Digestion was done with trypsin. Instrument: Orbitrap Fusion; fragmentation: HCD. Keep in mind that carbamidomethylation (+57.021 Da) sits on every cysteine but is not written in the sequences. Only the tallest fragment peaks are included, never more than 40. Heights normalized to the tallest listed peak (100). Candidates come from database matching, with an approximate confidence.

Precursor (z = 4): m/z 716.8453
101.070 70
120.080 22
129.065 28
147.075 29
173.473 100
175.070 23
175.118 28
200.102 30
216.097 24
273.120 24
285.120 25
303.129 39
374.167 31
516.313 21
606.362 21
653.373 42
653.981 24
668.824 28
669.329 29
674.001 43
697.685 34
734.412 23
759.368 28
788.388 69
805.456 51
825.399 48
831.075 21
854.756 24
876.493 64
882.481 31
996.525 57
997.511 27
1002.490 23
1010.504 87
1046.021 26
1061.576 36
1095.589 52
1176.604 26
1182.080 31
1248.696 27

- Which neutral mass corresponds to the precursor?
  2863.352 Da, the result of (m/z minus 1.00728) times 4.

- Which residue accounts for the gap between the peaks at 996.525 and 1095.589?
  Gap 99.064: valine (V), residue mass 99.068.

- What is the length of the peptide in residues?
  Its length is 26 residues.

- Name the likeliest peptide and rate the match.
  SSQAQSGQAPSHEMETIVNTQHEVLR (prob. 99%)

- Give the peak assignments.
  y1 = 175.118, y4 = 516.313, y5 = 653.373, y7 = 882.481, y8 = 996.525, y9 = 1095.589, y17^2 = 1010.504, y17^3 = 674.001, y18^2 = 1046.021, y18^3 = 697.685, y20^3 = 759.368, y21^2 = 1182.080, y21^3 = 788.388, y22^3 = 831.075, y23^3 = 854.756, b2 = 175.070, b3 = 303.129, b4 = 374.167, b3-H2O = 285.120, a2 = 147.075, internal-QA = 200.102, internal-SQ = 216.097, internal-QSG = 273.120, Q immonium = 101.070

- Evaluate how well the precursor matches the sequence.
  By calculation the m/z is 716.8452, which means an error of +0.1 ppm.